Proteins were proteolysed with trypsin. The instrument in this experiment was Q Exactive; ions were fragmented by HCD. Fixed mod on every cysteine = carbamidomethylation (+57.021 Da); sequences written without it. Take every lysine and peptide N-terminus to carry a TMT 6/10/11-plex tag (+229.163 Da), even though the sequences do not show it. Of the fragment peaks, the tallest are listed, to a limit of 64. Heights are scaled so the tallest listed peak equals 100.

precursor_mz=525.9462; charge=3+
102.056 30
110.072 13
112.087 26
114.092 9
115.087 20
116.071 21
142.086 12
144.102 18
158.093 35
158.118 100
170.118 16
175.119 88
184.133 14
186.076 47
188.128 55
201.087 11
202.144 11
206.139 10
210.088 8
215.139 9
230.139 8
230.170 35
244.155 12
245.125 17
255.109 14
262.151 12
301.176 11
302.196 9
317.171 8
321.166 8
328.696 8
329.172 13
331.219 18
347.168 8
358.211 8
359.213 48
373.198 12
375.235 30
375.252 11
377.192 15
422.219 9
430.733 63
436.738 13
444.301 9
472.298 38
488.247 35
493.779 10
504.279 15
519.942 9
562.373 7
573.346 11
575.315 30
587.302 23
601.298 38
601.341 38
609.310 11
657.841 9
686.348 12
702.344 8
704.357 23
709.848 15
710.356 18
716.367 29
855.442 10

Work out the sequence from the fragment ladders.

The precursor is at m/z 525.9462, its charge is 3+, and its neutral mass is 1574.817 Da.

Start at 19.018 (water plus a proton) and follow the y series from the C-terminus:
y1 175.119: +156.101 = R
y2 262.151: +87.032 = S
y3 375.235: +113.084 = L/I
y4 504.279: +129.044 = E
y5 575.315: +71.036 = A
y6 704.357: +129.042 = E
MH+ minus the last y ion: 871.47 = a stretch that the mass alone does not identify

From the N-terminus, the b series, with one proton (1.007) as its origin:
b1 359.213: +358.206 = E with the terminal +229.16
b2 472.298: +113.085 = L/I
b3 601.341: +129.043 = E
b4 716.367: +115.026 = D

Across the two ladders, b 716.367 to the complement of y 704.357: 156.11 = R

It matches ELEDREAELSR, which is 1574.810 Da by calculation. Telling L from I takes more than these masses.

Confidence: very strong
Fragment assignments: 175.119 -> y1, 262.151 -> y2, 375.235 -> y3, 504.279 -> y4, 575.315 -> y5, 704.357 -> y6, 430.733 -> y7++, 488.247 -> y8++, 609.310 -> y10++, 359.213 -> b1, 472.298 -> b2, 601.341 -> b3, 716.367 -> b4, 436.738 -> b5++, 601.298 -> b8++, 657.841 -> b9++, 158.093 -> y1-NH3, 245.125 -> y2-NH3, 358.211 -> y3-NH3, 686.348 -> y6-H2O, 422.219 -> y7-NH3++, 855.442 -> b5-NH3, 331.219 -> a1, 444.301 -> a2, 573.346 -> a3, 519.942 -> prec-H2O+++, 201.087 -> internal EA, 102.056 -> imm(E), 112.087 -> imm(R-NH3), 230.170 -> intact tag